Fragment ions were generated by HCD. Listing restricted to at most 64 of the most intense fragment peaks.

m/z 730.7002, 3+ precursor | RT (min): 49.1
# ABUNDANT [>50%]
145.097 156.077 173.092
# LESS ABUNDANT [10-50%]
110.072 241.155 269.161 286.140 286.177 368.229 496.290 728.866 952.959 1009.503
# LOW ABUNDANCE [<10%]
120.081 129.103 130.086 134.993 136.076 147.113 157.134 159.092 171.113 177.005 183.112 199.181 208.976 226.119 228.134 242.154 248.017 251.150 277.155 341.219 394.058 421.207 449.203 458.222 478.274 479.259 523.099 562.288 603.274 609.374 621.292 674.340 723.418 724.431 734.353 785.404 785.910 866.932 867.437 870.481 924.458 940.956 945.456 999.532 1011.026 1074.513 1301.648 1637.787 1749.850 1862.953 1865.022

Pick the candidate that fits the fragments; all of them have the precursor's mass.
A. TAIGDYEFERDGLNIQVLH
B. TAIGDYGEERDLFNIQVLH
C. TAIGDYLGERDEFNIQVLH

Answer: C (TAIGDYLGERDEFNIQVLH).

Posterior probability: 0.99
Matched peaks: 110.072 = imm(H) | 120.081 = imm(F) | 136.076 = imm(Y) | 145.097 = a2 | 156.077 = y1 | 171.113 = int(IG) | 173.092 = b2 | 228.134 = int(NI) | 251.150 = y2-18 | 269.161 = y2 | 277.155 = int(YL) | 286.140 = int(IGD) | 286.177 = b3 | 341.219 = int(IQV) | 368.229 = y3 | 449.203 = int(IGDY) | 458.222 = b5 | 478.274 = y4-18 | 479.259 = y4-17 | 496.290 = y4 | 603.274 = b6-18 | 609.374 = y5 | 621.292 = b6 | 723.418 = y6 | 728.866 = y12(2+) | 734.353 = b13(2+) | 785.404 = y13(2+) | 785.910 = y13(2+) iso1 | 866.932 = y14(2+) | 867.437 = y14(2+) iso1 | 870.481 = y7 | 924.458 = y15(2+) | 952.959 = y16(2+) | 999.532 = y8 | 1009.503 = y17(2+)